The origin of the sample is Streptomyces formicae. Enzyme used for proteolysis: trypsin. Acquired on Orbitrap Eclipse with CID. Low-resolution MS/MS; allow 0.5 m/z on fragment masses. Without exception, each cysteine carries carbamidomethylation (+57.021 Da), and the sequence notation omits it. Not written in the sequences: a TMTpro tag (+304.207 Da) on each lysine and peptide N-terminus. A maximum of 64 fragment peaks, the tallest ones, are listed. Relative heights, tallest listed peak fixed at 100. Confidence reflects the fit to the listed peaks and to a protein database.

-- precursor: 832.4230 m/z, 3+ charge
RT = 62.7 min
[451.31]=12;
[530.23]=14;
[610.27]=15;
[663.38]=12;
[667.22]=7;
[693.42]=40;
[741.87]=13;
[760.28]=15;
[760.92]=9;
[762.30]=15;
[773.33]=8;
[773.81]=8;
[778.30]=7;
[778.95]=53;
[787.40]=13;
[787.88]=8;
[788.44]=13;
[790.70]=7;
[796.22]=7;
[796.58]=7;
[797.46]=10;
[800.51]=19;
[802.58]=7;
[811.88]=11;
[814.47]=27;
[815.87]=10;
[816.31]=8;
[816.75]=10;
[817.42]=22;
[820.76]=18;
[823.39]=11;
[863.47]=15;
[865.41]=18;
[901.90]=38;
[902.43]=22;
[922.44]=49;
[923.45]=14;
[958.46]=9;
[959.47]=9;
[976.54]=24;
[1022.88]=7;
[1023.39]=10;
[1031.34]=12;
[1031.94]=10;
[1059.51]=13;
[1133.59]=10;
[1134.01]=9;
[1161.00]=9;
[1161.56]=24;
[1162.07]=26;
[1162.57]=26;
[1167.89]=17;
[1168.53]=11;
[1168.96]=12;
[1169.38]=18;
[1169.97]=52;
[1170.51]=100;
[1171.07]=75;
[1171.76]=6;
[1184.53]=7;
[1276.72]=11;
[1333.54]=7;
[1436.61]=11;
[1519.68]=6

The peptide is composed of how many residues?
Length: 17 residues.

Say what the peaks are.
y1+ (451.31), y3+ (693.42), y5+ (865.41), y6+ (922.44), y7+ (1059.51), y7++ (530.23), y8++ (610.27), y9+ (1333.54), y9++ (667.22), y10+ (1519.68), y10++ (760.28), y11++ (816.75), y16++ (1031.34), b4+ (663.38), b5+ (762.30), b6+ (863.47), b7+ (976.54), b8+ (1162.57), b9+ (1276.72), b10+ (1436.61), b11++ (787.40), b12++ (815.87), b14++ (901.90), b16++ (1023.39), b11-H2O++ (778.30), y6+ isotope (923.45)

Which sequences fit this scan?
1. EGTAVTLWNCHGGDNQK (0.99)

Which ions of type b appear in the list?
b4, b5, b6, b7, b8, b9, b10, b11, b12, b14 and b16.

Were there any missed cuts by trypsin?
Missed cleavages: none.

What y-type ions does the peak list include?
y1, y3, y5, y6, y7, y8, y9, y10, y11 and y16.